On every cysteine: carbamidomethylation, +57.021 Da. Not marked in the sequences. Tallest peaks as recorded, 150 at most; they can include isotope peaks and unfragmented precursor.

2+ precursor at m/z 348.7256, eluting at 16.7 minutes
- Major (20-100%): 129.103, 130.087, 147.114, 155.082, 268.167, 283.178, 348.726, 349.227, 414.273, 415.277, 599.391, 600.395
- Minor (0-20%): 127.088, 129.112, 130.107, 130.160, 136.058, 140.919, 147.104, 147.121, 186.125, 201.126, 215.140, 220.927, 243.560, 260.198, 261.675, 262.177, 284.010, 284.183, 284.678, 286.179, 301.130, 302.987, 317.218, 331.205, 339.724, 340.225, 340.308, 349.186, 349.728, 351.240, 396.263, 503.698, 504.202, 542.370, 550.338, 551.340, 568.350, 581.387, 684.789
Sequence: PGKPGLK
Reliability: very strong, 99%
Competing matches: none found
Modified residues: none | Theoretical neutral mass: 695.4330 Da | Error: +5.2 ppm | Bond coverage: 6 of 6 | Protein: Survival motor neuron protein (SMN1, Q16637) | Position in protein: 207-213
Identified fragments: a2 127.088, y1-18 129.103, y1-17 130.087, y1-18 iso1 130.107, y1 147.114, b2 155.082, int GK 186.125, y2 260.198, int PGL 268.167, b3 283.178, b3 iso1 284.183, y3 317.218, precursor-18^2+ 339.724, precursor-18^2+ iso1 340.225, precursor^2+ 348.726, precursor^2+ iso1 349.227, precursor^2+ iso2 349.728, y4-18 396.263, y4 414.273, y4 iso1 415.277, y5 542.370, b6 550.338, b6 iso1 551.340, y6 599.391, y6 iso1 600.395

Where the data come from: Sample species: Homo sapiens. Ions fragmented via HCD.